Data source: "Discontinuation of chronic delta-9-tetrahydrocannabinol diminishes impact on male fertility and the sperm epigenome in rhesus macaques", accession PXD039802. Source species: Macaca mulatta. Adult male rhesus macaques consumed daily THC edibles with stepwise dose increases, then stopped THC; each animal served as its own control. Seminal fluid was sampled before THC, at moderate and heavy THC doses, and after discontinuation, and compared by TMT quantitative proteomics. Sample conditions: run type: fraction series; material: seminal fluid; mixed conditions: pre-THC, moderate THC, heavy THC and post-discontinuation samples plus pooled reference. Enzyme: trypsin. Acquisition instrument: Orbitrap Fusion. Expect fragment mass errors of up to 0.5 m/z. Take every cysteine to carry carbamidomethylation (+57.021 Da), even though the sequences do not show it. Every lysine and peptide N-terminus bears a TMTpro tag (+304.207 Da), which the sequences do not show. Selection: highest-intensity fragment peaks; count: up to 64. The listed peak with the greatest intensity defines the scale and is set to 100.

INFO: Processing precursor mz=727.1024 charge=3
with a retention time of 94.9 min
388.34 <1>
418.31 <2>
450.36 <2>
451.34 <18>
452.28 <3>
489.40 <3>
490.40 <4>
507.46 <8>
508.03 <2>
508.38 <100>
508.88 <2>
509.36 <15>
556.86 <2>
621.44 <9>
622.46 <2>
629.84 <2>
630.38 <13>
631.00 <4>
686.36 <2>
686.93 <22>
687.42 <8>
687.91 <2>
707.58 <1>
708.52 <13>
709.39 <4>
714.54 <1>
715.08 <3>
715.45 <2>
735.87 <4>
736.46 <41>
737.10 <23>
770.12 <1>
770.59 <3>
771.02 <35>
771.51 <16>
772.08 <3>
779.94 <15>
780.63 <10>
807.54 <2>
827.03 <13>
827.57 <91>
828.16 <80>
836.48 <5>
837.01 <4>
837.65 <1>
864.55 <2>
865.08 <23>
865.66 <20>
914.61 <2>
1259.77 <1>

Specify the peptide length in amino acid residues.
Number of residues: 15.

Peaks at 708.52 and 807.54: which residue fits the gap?
Gap: 99.02 | Match: valine (V) | Residue mass: 99.07

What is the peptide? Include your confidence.
IAPQLSSEELVSLGK
ID confidence: 99%

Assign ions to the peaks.
  451.34 y1
  508.38 y2
  621.44 y3
  708.52 y4
  807.54 y5
  418.31 b1
  489.40 b2
  827.57 b5
  914.61 b6
  1259.77 b9
  630.38 b9 2+
  686.93 b10 2+
  736.46 b11 2+
  779.94 b12 2+
  836.48 b13 2+
  865.08 b14 2+
  490.40 y2-H2O
  556.86 b8-H2O 2+
  771.02 b12-H2O 2+
  452.28 y1 iso1
  622.46 y3 iso1
  709.39 y4 iso1

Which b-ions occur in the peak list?
b1, b2, b5, b6, b9, b10, b11, b12, b13 and b14.